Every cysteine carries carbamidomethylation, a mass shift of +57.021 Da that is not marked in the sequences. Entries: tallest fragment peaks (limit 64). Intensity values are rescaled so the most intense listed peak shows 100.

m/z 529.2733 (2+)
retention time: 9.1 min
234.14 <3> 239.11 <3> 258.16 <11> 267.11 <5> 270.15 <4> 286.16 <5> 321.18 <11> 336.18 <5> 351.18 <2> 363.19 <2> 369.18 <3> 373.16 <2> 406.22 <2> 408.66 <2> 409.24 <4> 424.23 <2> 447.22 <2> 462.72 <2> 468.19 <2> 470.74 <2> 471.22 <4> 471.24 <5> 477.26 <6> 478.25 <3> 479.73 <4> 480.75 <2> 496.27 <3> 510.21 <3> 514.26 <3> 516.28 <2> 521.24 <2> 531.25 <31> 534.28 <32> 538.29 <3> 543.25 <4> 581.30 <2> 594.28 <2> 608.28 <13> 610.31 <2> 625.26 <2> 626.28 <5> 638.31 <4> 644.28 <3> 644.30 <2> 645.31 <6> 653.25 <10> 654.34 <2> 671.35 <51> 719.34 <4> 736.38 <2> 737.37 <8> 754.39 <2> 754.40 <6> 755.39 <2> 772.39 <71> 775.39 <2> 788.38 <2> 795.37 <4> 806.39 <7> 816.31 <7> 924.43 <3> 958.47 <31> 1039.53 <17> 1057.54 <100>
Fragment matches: 234.14 [y2] | 321.18 [y3] | 477.26 [y5] | 534.28 [y6] | 671.35 [y7] | 336.18 [y7++] | 772.39 [y8] | 958.47 [y9] | 286.16 [b2] | 638.31 [b6] | 737.37 [b7] | 516.28 [y6-H2O] | 754.39 [y8-H2O] | 470.74 [y9-H2O++] | 471.22 [y9-NH3++] | 806.39 [b8-H2O] | 447.22 [b9-H2O++] | 258.16 [a2] | 610.31 [a6] | 1057.54 [prec] | 239.11 [internal TH] | 351.18 [internal HGGV]
Matches:
* VWTHGGVSSK - 0.99
Formula: C47H72N14O14
Calculated mass: 1056.5352 Da
Intensity explained: 66%
Backbone bonds with an ion: 8 of 9
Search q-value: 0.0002
Neutral mass: 1056.532 Da
Specificity: one end was not made by the enzyme
Stretches of unproven order: S9-K10

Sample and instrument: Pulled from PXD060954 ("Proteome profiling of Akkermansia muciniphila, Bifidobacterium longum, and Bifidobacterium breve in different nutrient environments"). Organism of origin: Akkermansia muciniphila ATCC BAA-835. Sample details: strain: ATCC BAA-835; treatment: monoculture; medium: BHI base medium; material: cell pellet; time: 24 h. The proteins underwent trypsin digestion. Instrument of acquisition: timsTOF Pro.